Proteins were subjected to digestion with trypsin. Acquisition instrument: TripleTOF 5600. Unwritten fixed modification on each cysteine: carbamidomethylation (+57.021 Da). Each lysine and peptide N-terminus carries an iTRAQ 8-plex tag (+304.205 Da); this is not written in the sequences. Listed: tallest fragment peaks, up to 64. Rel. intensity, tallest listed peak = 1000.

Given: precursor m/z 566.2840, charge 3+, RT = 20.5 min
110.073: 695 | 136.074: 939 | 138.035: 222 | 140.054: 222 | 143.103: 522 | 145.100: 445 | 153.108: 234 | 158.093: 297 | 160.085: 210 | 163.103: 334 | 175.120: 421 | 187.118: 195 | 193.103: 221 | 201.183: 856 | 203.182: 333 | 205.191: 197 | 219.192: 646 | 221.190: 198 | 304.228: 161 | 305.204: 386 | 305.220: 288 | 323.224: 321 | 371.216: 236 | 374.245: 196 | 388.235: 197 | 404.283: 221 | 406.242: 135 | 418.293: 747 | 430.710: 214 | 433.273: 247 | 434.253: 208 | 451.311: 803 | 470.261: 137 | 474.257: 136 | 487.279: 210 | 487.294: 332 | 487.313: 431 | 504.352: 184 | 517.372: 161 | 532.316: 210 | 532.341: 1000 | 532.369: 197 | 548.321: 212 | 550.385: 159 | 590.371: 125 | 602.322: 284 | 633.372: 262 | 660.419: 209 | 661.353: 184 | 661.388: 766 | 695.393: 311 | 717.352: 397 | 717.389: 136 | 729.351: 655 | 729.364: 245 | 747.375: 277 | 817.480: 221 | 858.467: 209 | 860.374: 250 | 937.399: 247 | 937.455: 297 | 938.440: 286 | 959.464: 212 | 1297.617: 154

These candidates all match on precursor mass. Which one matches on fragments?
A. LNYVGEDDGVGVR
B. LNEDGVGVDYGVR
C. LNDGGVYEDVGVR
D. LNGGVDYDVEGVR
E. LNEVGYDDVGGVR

The answer is E, LNEVGYDDVGGVR. Count the b and y ions that match: 7 for A, 4 for B, 3 for C, 3 for D and 10 for E.

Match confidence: 0.99
Marked peaks: 175.120 is y1 | 388.235 is y4 | 487.294 is y5 | 602.322 is y6 | 717.352 is y7 | 937.455 is y9 | 418.293 is b1 | 532.341 is b2 | 661.388 is b3 | 817.480 is b5 | 158.093 is y1-NH3 | 504.352 is a2 | 136.074 is immonium Y